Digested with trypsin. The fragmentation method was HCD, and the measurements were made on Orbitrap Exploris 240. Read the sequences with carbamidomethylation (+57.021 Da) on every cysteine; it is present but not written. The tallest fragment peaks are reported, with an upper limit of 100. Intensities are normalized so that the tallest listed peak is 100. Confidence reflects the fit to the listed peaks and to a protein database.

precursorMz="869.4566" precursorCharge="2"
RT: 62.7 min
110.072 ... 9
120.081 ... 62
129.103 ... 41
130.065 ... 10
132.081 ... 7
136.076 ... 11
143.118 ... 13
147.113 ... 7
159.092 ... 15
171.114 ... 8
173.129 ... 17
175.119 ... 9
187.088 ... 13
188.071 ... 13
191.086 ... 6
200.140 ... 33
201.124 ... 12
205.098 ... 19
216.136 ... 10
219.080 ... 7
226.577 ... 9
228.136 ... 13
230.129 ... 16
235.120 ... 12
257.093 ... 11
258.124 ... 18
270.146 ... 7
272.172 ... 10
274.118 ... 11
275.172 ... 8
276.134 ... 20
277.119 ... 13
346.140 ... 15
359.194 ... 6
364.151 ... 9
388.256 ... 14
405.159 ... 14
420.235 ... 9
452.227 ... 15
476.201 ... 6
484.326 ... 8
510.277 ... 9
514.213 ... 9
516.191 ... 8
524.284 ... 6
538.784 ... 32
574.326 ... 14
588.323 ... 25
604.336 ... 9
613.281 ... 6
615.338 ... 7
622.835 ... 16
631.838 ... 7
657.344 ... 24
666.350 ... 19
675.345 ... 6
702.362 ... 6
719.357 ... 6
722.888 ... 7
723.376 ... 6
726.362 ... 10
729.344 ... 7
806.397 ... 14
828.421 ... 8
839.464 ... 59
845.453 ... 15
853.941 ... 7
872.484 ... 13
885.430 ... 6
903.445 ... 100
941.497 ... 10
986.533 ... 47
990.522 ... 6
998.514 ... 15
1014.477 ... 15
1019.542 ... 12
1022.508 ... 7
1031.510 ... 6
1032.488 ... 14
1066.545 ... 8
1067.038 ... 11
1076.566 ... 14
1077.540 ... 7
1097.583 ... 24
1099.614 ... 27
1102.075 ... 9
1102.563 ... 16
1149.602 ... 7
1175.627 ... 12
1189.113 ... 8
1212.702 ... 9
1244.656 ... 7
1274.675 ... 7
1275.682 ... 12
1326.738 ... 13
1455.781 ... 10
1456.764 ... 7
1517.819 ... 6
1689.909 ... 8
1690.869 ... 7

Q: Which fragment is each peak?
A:
m/z 205.098: y1 +W
m/z 276.134: y2 +A
m/z 228.136: b2 +LN
m/z 615.338: b5 +HHL
m/z 702.362: b6 +S
m/z 872.484: b8 +GL
m/z 1019.542: b9 +F
m/z 510.277: b9^2
m/z 1076.566: b10 +G
m/z 538.784: b10^2
m/z 1175.627: b11 +V
m/z 588.323: b11^2
m/z 631.838: b12^2 +S
m/z 675.345: b13^2 +S
m/z 187.088: y1-H2O
m/z 258.124: y2-H2O
m/z 1244.656: b12-H2O
m/z 622.835: b12-H2O^2
m/z 666.350: b13-H2O^2
m/z 722.888: b14-H2O^2
m/z 723.376: b14-NH3^2
m/z 200.140: a2
m/z 359.194: int. SSLA
m/z 110.072: immonium H
m/z 120.081: immonium F
m/z 159.092: immonium W

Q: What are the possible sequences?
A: {"LNHHLSGLFGVSSLAW": 0.99}

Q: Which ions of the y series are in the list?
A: y1 and y2.

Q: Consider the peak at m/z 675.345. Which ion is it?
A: That's b13^2 at m/z 675.345, in other words the first 13 residues (LNHHLSGLFGVSS), charge 2+.